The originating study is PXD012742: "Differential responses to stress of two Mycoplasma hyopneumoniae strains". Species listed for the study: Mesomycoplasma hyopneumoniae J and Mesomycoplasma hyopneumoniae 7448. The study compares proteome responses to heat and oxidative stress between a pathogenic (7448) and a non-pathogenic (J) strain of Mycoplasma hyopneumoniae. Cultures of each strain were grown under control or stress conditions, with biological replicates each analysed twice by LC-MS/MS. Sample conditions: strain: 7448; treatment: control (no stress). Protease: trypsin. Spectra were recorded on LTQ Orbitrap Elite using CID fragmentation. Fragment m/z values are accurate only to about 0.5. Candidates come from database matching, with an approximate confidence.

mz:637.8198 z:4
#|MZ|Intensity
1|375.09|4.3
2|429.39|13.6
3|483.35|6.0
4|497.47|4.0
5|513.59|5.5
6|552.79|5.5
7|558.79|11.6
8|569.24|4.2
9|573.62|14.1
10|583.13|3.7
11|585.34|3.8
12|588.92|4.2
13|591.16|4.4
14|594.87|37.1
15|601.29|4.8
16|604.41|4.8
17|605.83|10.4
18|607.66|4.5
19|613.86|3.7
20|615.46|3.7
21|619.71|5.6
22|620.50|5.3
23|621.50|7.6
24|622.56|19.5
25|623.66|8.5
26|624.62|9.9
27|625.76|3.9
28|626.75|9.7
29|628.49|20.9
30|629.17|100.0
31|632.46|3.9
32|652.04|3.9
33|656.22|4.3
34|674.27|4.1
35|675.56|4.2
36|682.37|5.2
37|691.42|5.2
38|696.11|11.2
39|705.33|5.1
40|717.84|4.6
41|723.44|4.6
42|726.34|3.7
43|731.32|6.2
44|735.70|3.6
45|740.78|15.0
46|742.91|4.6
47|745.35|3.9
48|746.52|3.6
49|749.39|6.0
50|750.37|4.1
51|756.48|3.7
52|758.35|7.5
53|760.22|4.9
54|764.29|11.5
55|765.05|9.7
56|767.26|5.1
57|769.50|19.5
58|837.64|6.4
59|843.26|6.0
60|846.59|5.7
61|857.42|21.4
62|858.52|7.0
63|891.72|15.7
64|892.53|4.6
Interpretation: EEGGRHTPFFKNYKPQFYFR
Probability correct: 99%
Modified residues: none
Theoretical neutral mass: 2547.2448 Da
Protein: Elongation factor Tu (tuf, Q4A9G1)
Position in protein: 323-342
Taxon: Mesomycoplasma hyopneumoniae
Order not shown by the fragments: G3-H6, P8-F9, K11-K14, P15-R20
Labelled peaks:
y6: 857.42
y6++: 429.39
y10++: 696.11
y11++: 769.50
y13++: 891.72
y13+++: 594.87
y14+++: 628.49
y18+++: 764.29
b7: 767.26
y6 M+1: 858.52